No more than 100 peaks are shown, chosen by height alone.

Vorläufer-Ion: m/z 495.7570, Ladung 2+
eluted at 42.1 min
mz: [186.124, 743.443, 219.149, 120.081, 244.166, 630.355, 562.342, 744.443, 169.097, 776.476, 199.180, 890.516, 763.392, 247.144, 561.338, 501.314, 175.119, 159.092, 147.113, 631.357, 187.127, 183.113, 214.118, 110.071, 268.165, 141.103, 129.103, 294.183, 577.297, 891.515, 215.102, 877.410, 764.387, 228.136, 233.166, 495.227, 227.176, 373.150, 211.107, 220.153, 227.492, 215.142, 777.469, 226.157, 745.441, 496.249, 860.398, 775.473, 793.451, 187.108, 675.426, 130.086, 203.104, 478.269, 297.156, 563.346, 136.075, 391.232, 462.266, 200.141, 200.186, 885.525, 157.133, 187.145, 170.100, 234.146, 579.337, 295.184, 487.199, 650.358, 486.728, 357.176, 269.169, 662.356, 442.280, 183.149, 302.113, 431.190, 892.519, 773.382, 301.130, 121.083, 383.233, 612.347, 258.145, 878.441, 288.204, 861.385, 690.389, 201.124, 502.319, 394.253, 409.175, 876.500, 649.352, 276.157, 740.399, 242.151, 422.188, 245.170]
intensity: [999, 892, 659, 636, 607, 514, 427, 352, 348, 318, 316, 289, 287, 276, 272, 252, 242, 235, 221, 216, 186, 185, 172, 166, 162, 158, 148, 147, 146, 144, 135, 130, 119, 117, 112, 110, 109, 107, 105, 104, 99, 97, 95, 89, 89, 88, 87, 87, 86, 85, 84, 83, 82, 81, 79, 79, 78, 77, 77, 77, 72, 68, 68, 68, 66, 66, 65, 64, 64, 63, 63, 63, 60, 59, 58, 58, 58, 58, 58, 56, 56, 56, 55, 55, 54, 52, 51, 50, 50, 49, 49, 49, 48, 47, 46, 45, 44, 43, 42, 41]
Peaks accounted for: {"147.113": "y1", "244.166": "y2", "391.232": "y3", "462.266": "y4", "577.297": "y5", "763.392": "y6", "877.410": "y7", "228.136": "b2", "129.103": "y1-H2O", "130.086": "y1-NH3", "226.157": "y2-H2O", "860.398": "y7-NH3", "211.107": "b2-NH3", "200.141": "a2", "373.150": "internal-WDA", "431.190": "internal-DAFP", "120.081": "imm F", "159.092": "imm W", "121.083": "imm F iso1", "245.170": "y2 iso1"}
First choice: LNWDAFPK
How sure: firm
Close rivals: none close
Modifications: none | Share of listed intensity explained: 22% | Cleavages seen: 7 of 7 | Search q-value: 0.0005 | Protein match: Keratinocyte differentiation associated protein (KRTDAP, E1BI48) | Observed mass: 989.499 Da | Specificity: one end was not made by the enzyme | Order not fixed by the main ion series: none

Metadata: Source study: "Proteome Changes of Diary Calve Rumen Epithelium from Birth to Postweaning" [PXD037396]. The material is from Bos taurus. The sample: strain: Holstein; material: rumen epithelium. Cleavage enzyme: trypsin. Which instrument and fragmentation? Q Exactive HF and HCD.